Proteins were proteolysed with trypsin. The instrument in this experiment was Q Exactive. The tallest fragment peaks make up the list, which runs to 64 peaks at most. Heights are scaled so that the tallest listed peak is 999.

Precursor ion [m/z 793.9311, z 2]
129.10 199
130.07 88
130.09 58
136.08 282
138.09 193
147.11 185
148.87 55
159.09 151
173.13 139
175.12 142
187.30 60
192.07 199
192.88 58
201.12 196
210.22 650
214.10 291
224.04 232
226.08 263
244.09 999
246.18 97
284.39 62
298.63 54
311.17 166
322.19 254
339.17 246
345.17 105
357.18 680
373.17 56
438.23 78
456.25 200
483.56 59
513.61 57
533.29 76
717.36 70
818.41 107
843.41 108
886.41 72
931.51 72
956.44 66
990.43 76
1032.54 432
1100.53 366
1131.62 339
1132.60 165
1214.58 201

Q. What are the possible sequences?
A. ENIVVTLTHNGYVK
Match confidence: almost certain, 99%

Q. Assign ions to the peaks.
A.
129.10  y1-H2O
130.09  y1-NH3
136.08  Y immonium
147.11  y1
173.13  int VT-CO
201.12  int VT
226.08  b2-H2O
244.09  b2
246.18  y2
339.17  b3-H2O
357.18  b3
438.23  b4-H2O
456.25  b4
717.36  y6
818.41  y7
931.51  y8
1032.54  y9
1131.62  y10

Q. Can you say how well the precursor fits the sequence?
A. The calculated m/z equals 793.9305; accordingly, the error equals +0.8 ppm.